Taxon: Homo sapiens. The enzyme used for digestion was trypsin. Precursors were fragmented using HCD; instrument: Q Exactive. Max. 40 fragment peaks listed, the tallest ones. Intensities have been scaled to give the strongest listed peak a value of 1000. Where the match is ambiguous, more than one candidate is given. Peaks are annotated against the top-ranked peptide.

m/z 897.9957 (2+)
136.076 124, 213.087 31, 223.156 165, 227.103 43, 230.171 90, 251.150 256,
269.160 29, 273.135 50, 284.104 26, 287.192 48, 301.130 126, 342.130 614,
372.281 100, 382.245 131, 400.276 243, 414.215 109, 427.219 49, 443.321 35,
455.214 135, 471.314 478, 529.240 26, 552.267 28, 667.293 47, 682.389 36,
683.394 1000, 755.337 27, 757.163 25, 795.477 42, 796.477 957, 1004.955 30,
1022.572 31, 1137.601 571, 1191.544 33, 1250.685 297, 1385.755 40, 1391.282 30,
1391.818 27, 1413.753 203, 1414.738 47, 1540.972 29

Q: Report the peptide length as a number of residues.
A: The peptide is 14 residues long.

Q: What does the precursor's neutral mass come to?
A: 1793.977 Da, where the mass equals 2 times (m/z − 1.00728).

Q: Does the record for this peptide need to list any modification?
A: Yes (a TMT 6/10/11-plex tag on the N-terminus).

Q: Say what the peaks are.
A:
382.245,y3 +HLI
287.192,b1 +[TMT6plex]-G
400.276,b2 +L
471.314,b3 +A
683.394,b5 +PD
796.477,b6 +L
1022.572,b8 +PE
1137.601,b9 +D
1250.685,b10 +L
1413.753,b11 +Y
372.281,a2
443.321,a3
1385.755,a11
213.087,int. PD
223.156,int. HL-CO
227.103,int. PE
251.150,int. HL
273.135,int. YH-CO
301.130,int. YH
342.130,int. PED
414.215,int. LYH
455.214,int. DLPE
529.240,int. DLYH
552.267,int. PDLPE
667.293,int. PDLPED
755.337,int. PEDLYH
136.076,Imm-Y
230.171,tag ion

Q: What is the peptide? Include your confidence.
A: [TMT6plex]-GLAPDLPEDLYHLI
Confidence: 0.98

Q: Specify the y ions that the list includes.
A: y3.

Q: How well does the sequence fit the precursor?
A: m/z (calc) = 897.9956; error = +0.1 ppm.

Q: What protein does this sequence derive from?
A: Small ribosomal subunit protein uS15 (RPS13, P62277), residues 79 to 92.